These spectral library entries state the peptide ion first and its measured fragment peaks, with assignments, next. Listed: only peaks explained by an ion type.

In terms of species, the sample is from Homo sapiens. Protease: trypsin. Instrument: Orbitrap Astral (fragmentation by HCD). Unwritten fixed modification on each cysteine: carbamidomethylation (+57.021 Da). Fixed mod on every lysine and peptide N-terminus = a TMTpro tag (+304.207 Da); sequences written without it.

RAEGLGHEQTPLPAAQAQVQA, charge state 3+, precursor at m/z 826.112
110.071 28 imm. H
200.102 85 y2-18
201.086 39 y2-17
218.113 30 y2
228.134 24 int. GLG
240.134 19 int. PAA
308.195 16 int. PLP
328.162 15 int. QAQ
368.190 46 int. PAAQ
439.228 28 int. PAAQA
567.288 20 int. PAAQAQ
577.821 12 b8^2
578.327 13 int. PLPAAQ
641.846 27 b9^2
661.406 12 b3
683.365 20 b10-18^2
683.861 33 b10-17^2
692.367 82 b10^2
740.888 30 b11^2
788.932 14 b12-17^2
797.432 100 b12^2
881.477 14 b14^2
916.995 50 b15^2
981.027 32 b16^2
1071.575 13 b18-18^2
1383.715 29 b10
1593.866 21 b12
How sure: 99%

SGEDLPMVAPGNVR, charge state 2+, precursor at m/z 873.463
175.118 30 y1
269.123 14 int. PGN
274.186 6 y2
371.203 8 y3-17
388.235 9 y3
525.279 9 y5-17
542.305 21 y5
578.307 12 b3
693.336 33 b4
806.419 15 b5
923.479 8 y9-17
940.499 46 y9
1053.587 100 y10
1168.611 19 y11
How sure: 99%

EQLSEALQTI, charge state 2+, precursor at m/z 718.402
215.140 17 y2-18
233.152 26 y2
562.312 32 b2
675.396 16 b3
709.399 100 parent-18^2
744.421 25 b4-18
762.428 21 b4
873.469 33 b5-18
891.474 47 b5
962.511 98 b6
1075.599 25 b7
How sure: 99%